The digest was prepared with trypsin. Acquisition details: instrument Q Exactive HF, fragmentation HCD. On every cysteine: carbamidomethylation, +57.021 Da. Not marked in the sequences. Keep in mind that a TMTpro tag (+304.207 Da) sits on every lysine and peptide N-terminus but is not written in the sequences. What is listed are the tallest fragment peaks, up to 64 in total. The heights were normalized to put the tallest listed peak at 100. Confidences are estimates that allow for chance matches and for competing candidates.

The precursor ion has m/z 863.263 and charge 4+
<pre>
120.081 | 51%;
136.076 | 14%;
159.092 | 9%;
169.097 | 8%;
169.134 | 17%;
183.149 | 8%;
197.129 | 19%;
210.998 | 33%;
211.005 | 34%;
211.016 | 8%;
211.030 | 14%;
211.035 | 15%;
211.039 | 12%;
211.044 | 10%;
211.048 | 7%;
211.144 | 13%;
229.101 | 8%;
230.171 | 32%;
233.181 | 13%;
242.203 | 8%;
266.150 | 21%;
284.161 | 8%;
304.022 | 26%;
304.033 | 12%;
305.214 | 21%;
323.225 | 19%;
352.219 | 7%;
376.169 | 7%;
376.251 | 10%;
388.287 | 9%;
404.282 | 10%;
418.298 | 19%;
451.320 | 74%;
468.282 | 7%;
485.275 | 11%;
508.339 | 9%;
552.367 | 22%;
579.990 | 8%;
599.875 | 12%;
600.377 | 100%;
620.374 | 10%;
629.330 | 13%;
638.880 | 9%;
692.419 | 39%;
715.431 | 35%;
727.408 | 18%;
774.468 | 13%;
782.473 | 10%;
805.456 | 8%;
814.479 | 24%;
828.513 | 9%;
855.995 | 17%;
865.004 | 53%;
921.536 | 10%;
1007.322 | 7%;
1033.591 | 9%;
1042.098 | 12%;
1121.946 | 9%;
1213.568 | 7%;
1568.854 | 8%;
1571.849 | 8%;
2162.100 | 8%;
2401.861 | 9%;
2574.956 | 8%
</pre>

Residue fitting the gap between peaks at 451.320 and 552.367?
Gap: 101.047 | Match: threonine (T) | Residue mass: 101.048

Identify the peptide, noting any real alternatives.
AMIFKPSPFTPVSALLLAEIYTK (0.99)

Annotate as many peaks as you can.
120.081 F immonium, 136.076 Y immonium, 169.134 int PV-CO, 197.129 int PV, 266.150 int PVS-H2O, 284.161 int PVS, 305.214 intact tag, 376.251 b1+, 451.320 y1+, 468.282 int PVSAL, 552.367 y2+, 600.377 b5++, 620.374 b3+, 629.330 int PFTPVS, 692.419 b7++, 715.431 y3+, 814.479 b9++, 828.513 y4+, 855.995 b10-H2O++, 865.004 b10++, 1033.591 b14-NH3++, 1042.098 b14++